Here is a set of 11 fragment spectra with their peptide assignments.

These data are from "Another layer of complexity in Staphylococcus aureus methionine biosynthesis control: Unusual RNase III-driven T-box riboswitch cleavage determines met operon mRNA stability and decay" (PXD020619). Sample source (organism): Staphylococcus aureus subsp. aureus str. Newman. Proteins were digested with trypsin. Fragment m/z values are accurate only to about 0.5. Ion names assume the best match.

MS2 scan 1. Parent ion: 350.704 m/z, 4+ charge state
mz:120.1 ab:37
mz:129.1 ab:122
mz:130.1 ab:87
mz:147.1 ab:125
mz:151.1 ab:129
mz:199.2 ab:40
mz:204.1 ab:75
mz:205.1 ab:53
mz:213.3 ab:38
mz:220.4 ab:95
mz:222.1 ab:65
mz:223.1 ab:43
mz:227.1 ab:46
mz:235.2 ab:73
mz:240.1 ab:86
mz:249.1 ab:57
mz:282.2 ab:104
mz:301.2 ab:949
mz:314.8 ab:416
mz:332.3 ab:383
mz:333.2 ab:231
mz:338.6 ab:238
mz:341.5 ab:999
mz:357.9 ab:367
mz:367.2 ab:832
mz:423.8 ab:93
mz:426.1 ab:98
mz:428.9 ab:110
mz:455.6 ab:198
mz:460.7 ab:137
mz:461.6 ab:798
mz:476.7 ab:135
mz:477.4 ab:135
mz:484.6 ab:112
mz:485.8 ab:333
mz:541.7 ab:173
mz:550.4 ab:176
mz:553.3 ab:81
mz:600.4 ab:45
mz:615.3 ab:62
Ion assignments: 120.1 = imm(F), 129.1 = y1-H2O or b2²⁺, 147.1 = y1, 151.1 = y3²⁺, 204.1 = y2, 240.1 = b2-NH3, 301.2 = y3, 367.2 = b9³⁺, 485.8 = b8²⁺, 550.4 = b9²⁺, 615.3 = b5-NH3
Interpretation: QKEVFKPIEPGK, 0.99
Molecular formula: C65H106N16O18 | Cleavages seen: 4 of 11

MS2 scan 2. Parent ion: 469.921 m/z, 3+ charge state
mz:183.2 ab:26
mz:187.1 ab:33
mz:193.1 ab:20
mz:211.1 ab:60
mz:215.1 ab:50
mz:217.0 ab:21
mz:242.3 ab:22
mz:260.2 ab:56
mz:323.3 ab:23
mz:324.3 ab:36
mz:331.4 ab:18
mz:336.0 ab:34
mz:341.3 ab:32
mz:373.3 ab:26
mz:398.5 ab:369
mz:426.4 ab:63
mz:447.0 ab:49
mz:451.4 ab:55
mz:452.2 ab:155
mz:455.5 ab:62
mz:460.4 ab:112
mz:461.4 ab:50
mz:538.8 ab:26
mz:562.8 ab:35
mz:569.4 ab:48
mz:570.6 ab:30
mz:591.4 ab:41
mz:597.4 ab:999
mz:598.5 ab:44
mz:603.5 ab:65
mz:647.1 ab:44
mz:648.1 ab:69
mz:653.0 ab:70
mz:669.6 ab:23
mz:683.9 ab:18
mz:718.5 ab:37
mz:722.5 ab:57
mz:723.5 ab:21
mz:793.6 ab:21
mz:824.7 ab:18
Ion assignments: 187.1 = a2, 215.1 = b2, 398.5 = b7²⁺, 562.8 = b10²⁺, 597.4 = y10²⁺, 648.1 = y11²⁺
Interpretation: LTSKYTTESLHK, 0.90
Molecular formula: C62H102N16O21 | Cleavages seen: 4 of 11

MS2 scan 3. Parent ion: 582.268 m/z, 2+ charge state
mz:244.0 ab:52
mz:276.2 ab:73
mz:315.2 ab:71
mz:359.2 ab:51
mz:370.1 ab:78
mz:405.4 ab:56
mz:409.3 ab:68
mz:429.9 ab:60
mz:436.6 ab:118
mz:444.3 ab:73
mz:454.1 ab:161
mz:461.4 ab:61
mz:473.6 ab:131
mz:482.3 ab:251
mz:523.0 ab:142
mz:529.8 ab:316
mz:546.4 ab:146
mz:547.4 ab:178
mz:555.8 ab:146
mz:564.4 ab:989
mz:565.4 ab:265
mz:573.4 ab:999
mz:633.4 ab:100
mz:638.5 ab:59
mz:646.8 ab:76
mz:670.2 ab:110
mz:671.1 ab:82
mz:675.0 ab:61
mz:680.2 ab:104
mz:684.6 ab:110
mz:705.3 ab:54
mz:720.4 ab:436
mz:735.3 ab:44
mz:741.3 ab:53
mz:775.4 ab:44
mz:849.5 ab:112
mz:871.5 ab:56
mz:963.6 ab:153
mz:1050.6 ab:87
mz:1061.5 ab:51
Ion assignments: 276.2 = y2, 315.2 = b3, 405.4 = y3, 444.3 = b4, 482.3 = y8²⁺, 573.4 = precursor-H2O²⁺, 633.4 = y5, 720.4 = y6, 741.3 = b7-H2O, 849.5 = y7, 871.5 = b8-NH3, 963.6 = y8, 1050.6 = y9
Interpretation: LSNESNNETR, 0.99
Molecular formula: C44H74N16O21 | Cleavages seen: 7 of 9

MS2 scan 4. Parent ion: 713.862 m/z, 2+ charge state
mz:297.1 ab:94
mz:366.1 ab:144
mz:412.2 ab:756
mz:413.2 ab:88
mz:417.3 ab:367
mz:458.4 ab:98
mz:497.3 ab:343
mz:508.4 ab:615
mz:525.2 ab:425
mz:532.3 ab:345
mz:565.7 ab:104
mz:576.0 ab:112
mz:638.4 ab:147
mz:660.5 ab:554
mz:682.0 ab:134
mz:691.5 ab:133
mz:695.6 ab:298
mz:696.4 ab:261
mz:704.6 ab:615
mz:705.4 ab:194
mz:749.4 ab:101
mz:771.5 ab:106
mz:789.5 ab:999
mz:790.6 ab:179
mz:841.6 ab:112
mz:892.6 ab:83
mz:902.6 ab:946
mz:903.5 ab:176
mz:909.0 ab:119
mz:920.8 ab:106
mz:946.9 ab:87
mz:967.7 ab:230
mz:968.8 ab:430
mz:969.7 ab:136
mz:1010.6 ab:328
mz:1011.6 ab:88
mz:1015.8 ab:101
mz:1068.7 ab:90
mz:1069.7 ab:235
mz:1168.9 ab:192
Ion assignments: 297.1 = b3, 412.2 = b4, 413.2 = b4 M+1, 417.3 = y3, 497.3 = a5, 508.4 = y8²⁺ or b5-NH3, 525.2 = b5, 532.3 = y4, 638.4 = b6, 660.5 = y5, 704.6 = precursor-H2O²⁺, 749.4 = b7-H2O, 771.5 = y6-H2O, 789.5 = y6, 790.6 = y6 M+1, 902.6 = y7, 903.5 = y7 M+1, 1010.6 = b9, 1011.6 = b9 M+1, 1015.8 = y8
Interpretation: (pyro)-QANDIIEKDLER, 0.99
Molecular formula: C60H99N17O23 | Cleavages seen: 7 of 11

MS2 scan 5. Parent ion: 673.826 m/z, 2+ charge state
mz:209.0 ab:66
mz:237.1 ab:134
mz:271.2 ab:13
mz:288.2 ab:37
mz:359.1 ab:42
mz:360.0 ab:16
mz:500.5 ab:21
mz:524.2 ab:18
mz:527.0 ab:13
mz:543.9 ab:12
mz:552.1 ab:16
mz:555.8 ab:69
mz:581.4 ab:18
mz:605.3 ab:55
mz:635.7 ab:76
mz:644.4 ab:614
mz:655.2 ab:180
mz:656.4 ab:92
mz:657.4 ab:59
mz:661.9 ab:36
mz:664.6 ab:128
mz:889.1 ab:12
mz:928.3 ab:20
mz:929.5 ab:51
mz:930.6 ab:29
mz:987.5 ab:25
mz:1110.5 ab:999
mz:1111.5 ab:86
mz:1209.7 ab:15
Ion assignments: 209.0 = a2, 237.1 = b2, 555.8 = y10²⁺, 605.3 = y11²⁺, 655.2 = b6, 656.4 = b6 M+1, 664.6 = precursor-H2O²⁺, 1110.5 = y10, 1111.5 = y10 M+1
Interpretation: HVPSSFNSQSTR, 0.90
Molecular formula: C56H87N19O20 | Cleavages seen: 3 of 11

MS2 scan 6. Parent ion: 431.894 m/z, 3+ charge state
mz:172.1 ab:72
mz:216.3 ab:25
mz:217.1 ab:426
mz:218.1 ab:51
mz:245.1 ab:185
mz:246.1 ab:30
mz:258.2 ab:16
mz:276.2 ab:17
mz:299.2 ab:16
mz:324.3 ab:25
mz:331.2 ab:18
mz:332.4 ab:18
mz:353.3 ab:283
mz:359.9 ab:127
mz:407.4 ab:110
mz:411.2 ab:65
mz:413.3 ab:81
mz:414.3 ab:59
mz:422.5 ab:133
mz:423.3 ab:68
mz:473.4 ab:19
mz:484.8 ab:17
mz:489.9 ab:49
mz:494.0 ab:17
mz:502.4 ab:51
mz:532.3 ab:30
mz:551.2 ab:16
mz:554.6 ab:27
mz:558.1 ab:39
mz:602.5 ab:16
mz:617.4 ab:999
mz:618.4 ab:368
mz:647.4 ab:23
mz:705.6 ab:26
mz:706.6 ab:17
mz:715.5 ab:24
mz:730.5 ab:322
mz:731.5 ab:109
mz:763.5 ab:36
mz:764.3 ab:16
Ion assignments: 359.9 = y7²⁺, 411.2 = b4-H2O, 422.5 = b8-H2O²⁺, 489.9 = y9²⁺, 532.3 = y5, 554.6 = y10²⁺
Interpretation: EGEIFADVTGKK, 0.99
Molecular formula: C57H92N14O20 | Cleavages seen: 4 of 11

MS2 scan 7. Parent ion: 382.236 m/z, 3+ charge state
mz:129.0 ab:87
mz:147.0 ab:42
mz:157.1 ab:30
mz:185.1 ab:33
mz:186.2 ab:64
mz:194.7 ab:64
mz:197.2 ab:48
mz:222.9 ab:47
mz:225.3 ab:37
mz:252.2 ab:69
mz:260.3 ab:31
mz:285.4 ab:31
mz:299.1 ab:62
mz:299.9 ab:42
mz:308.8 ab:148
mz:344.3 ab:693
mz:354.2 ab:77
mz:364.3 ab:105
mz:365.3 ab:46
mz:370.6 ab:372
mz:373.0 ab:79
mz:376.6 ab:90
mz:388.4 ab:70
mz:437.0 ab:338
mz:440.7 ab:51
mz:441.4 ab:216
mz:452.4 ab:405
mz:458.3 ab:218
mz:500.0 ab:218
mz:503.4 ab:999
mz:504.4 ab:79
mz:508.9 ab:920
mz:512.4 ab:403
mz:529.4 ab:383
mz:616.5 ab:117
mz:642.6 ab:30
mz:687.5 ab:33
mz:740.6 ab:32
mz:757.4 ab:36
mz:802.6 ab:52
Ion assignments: 194.7 = y3²⁺, 225.3 = b2-NH3, 252.2 = y4²⁺, 260.3 = y2, 308.8 = y5²⁺, 344.3 = y6²⁺, 376.6 = precursor-H2O³⁺, 388.4 = y3, 441.4 = b4-NH3, 452.4 = y8²⁺, 458.3 = b4, 500.0 = b9²⁺ or y9-H2O²⁺, 503.4 = y4, 504.4 = y4 M+1, 508.9 = y9²⁺, 529.4 = b5, 616.5 = y5, 642.6 = b6, 687.5 = y6, 757.4 = b7, 802.6 = y7
Interpretation: KITDAIDKLK, 0.99
Molecular formula: C51H93N13O16 | Cleavages seen: 8 of 9

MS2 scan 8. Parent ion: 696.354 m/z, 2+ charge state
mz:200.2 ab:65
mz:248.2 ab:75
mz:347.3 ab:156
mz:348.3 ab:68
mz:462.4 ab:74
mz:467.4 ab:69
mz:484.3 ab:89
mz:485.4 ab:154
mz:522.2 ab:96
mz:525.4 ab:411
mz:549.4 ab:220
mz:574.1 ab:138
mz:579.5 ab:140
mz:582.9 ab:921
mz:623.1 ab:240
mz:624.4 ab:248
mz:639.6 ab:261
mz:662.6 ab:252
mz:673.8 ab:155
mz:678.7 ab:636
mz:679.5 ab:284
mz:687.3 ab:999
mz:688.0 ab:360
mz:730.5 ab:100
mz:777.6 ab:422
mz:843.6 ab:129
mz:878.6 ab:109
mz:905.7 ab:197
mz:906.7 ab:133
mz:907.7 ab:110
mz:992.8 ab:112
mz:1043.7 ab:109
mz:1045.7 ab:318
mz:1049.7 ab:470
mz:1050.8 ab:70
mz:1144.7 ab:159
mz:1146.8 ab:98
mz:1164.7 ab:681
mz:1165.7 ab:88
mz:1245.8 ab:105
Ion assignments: 200.2 = a2, 248.2 = y2, 347.3 = y3, 462.4 = y4, 525.4 = y10²⁺, 549.4 = y5, 574.1 = y11-H2O²⁺, 582.9 = y11²⁺, 639.6 = y12²⁺, 662.6 = y6, 687.3 = precursor-H2O²⁺, 730.5 = b7, 777.6 = y7, 843.6 = b8, 905.7 = y8, 906.7 = y8 M+1, 992.8 = y9, 1045.7 = b10, 1049.7 = y10, 1050.8 = y10 M+1, 1144.7 = b11, 1164.7 = y11, 1165.7 = y11 M+1, 1245.8 = b12
Interpretation: NIDGSKDISDVTK, 0.99
Molecular formula: C57H98N16O24 | Cleavages seen: 12 of 12

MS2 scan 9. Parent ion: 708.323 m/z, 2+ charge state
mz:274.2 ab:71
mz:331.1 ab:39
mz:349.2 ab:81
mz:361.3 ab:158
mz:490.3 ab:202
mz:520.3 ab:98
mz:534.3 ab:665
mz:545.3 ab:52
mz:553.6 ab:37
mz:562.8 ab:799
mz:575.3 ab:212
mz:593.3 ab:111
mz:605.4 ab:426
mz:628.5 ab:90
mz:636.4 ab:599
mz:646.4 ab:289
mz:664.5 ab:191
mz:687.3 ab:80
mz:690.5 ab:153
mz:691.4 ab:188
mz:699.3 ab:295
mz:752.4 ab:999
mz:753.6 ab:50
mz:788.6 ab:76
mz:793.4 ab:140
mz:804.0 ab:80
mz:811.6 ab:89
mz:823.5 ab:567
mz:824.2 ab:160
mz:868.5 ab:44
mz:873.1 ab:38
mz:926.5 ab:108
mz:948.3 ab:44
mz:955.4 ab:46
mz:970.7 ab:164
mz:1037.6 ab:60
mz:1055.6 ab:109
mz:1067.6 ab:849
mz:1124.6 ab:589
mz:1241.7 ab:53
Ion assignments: 274.2 = b3-H2O, 331.1 = b4-H2O, 349.2 = b4, 361.3 = y2, 490.3 = y3, 534.3 = y8²⁺, 562.8 = y9²⁺, 575.3 = b6-H2O, 593.3 = b6, 605.4 = y4, 636.4 = y10²⁺, 646.4 = b7-H2O, 664.5 = b7, 699.3 = precursor-H2O²⁺, 752.4 = y5, 753.6 = y5 M+1, 793.4 = b8-H2O, 811.6 = b8, 823.5 = y6, 926.5 = b9, 970.7 = y7, 1037.6 = b10-H2O, 1055.6 = b10, 1067.6 = y8, 1124.6 = y9, 1241.7 = b11
Interpretation: SGFGPFAFDEWR, 0.99
Molecular formula: C68H86N16O18 | Cleavages seen: 10 of 11

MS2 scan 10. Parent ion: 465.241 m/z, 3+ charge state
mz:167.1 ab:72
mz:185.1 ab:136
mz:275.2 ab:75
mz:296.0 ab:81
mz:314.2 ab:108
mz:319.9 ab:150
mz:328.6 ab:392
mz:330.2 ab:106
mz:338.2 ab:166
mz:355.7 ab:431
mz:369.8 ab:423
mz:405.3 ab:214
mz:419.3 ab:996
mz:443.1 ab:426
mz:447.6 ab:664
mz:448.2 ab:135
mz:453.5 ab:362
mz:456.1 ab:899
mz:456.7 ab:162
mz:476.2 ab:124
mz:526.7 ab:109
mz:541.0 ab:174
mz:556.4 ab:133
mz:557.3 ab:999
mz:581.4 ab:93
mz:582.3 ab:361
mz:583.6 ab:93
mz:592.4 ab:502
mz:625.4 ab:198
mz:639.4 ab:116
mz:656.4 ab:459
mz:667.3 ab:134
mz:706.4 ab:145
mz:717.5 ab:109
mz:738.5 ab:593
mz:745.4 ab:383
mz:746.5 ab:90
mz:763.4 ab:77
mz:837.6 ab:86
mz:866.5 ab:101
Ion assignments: 319.9 = b6-H2O²⁺, 328.6 = b6²⁺, 330.2 = y3-NH3, 369.8 = y6²⁺, 419.3 = y7²⁺, 443.1 = b8²⁺ or b4, 476.2 = y8²⁺, 557.3 = b5, 656.4 = b6, 738.5 = y6, 837.6 = y7
Interpretation: KQADNVNNYLSK, 0.90
Molecular formula: C59H96N18O21 | Cleavages seen: 3 of 11

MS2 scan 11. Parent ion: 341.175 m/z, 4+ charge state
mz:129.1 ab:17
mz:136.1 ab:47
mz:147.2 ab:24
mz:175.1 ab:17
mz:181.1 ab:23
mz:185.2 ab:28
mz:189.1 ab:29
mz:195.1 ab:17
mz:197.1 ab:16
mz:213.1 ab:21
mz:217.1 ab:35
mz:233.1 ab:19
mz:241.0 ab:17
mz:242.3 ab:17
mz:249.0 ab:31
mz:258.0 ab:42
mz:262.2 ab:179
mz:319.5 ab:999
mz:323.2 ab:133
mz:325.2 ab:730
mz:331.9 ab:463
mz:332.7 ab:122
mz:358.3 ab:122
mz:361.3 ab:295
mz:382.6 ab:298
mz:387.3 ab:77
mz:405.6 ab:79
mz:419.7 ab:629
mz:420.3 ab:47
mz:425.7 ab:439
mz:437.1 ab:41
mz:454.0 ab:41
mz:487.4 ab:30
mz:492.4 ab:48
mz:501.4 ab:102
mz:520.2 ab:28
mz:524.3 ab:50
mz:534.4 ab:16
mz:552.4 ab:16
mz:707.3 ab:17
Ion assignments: 136.1 = imm(Y), 181.1 = y3²⁺, 189.1 = a2, 217.1 = b2, 262.2 = y2, 319.5 = y5²⁺, 361.3 = y3, 382.6 = y9³⁺, 419.7 = b7²⁺, 425.7 = y10³⁺, 492.4 = b8-H2O²⁺, 501.4 = b8²⁺, 524.3 = y4
Interpretation: SENEKHLYVSR, 0.99
Molecular formula: C58H92N18O20 | Cleavages seen: 6 of 10